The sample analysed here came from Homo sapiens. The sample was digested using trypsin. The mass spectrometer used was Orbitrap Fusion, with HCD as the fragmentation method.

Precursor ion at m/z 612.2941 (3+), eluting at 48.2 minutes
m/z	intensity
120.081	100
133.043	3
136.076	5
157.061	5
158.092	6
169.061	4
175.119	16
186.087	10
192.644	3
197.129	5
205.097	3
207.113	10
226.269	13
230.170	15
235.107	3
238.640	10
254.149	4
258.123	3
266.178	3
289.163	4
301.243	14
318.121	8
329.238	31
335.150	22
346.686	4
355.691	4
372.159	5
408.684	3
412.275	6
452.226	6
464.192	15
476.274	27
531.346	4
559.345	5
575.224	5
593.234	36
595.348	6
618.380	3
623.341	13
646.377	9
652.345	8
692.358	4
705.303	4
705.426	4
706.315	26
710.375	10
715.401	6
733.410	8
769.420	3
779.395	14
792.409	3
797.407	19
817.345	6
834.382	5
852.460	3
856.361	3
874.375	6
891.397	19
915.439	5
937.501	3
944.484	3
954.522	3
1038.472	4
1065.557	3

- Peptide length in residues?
  It has 13 residues.

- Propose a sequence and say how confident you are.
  {"[TMT6plex]-VM[Oxidation]FSSFGQIEEC[Carbamidomethyl]R": 0.99}

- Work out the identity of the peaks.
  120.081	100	imm(F)
133.043	3	imm(C(cam))
136.076	5	n/a
157.061	5	n/a
158.092	6	y1-NH3
169.061	4	n/a
175.119	16	y1
186.087	10	internal-GQ
192.644	3	n/a
197.129	5	n/a
205.097	3	internal-FG
207.113	10	internal-FS-CO
226.269	13	n/a
230.170	15	tag ion
235.107	3	internal-FS
238.640	10	n/a
254.149	4	n/a
258.123	3	n/a
266.178	3	n/a
289.163	4	n/a
301.243	14	a1
318.121	8	y2-NH3
329.238	31	b1
335.150	22	y2
346.686	4	n/a
355.691	4	n/a
372.159	5	n/a
408.684	3	y6-H2O++
412.275	6	b2-CH4SO
452.226	6	n/a
464.192	15	y3
476.274	27	b2
531.346	4	n/a
559.345	5	b3-CH4SO
575.224	5	y4-H2O
593.234	36	y4
595.348	6	a3
618.380	3	n/a
623.341	13	b3
646.377	9	b4-CH4SO
652.345	8	n/a
692.358	4	b4-H2O
705.303	4	n/a
705.426	4	n/a
706.315	26	y5
710.375	10	b4
715.401	6	n/a
733.410	8	b5-CH4SO
769.420	3	n/a
779.395	14	b5-H2O
792.409	3	n/a
797.407	19	b5
817.345	6	y6-NH3
834.382	5	y6
852.460	3	n/a
856.361	3	n/a
874.375	6	y7-NH3
891.397	19	y7
915.439	5	n/a
937.501	3	b7-CH4SO
944.484	3	n/a
954.522	3	n/a
1038.472	4	y8
1065.557	3	b8-CH4SO

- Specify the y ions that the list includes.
  y1, y2, y3, y4, y5, y6, y7 and y8.

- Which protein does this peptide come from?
  CUGBP Elav-like family member 1 (CELF1, Q92879), residues 126 to 138.

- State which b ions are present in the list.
  b1, b2, b3, b4 and b5.